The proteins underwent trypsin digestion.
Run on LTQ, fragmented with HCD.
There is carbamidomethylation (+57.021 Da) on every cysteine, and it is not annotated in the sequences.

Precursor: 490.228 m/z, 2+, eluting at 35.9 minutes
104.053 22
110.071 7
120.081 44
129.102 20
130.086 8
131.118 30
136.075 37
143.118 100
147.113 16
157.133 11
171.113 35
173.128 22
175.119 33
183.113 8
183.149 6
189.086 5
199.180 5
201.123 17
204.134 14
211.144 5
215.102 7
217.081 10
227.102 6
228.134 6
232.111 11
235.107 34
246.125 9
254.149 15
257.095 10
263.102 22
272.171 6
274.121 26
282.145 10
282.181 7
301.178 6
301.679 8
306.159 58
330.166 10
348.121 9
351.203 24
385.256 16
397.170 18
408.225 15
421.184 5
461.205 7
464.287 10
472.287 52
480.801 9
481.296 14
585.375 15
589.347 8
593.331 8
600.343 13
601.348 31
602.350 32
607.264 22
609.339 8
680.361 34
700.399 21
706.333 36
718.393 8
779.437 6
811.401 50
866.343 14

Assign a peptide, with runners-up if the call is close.
LCVWDMR (prob. 98%)

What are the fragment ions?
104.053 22 M immonium
110.071 7 ?
120.081 44 ?
129.102 20 ?
130.086 8 ?
131.118 30 ?
136.075 37 ?
143.118 100 ?
147.113 16 ?
157.133 11 ?
171.113 35 ?
173.128 22 ?
175.119 33 y1
183.113 8 ?
183.149 6 ?
189.086 5 ?
199.180 5 ?
201.123 17 ?
204.134 14 ?
211.144 5 ?
215.102 7 ?
217.081 10 ?
227.102 6 ?
228.134 6 ?
232.111 11 ?
235.107 34 ?
246.125 9 a2
254.149 15 ?
257.095 10 ?
263.102 22 ?
272.171 6 ?
274.121 26 b2
282.145 10 ?
282.181 7 ?
301.178 6 ?
301.679 8 ?
306.159 58 y2
330.166 10 ?
348.121 9 ?
351.203 24 ?
385.256 16 ?
397.170 18 ?
408.225 15 ?
421.184 5 y3
461.205 7 ?
464.287 10 ?
472.287 52 ?
480.801 9 ?
481.296 14 ?
585.375 15 ?
589.347 8 ?
593.331 8 ?
600.343 13 ?
601.348 31 ?
602.350 32 ?
607.264 22 y4
609.339 8 ?
680.361 34 ?
700.399 21 ?
706.333 36 y5
718.393 8 ?
779.437 6 ?
811.401 50 ?
866.343 14 ?

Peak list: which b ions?
b2.

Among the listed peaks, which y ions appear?
y1, y2, y3, y4 and y5.

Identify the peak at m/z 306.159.
For m/z 306.159, the assignment is y2: the last 2 residues (MR), charge 1+.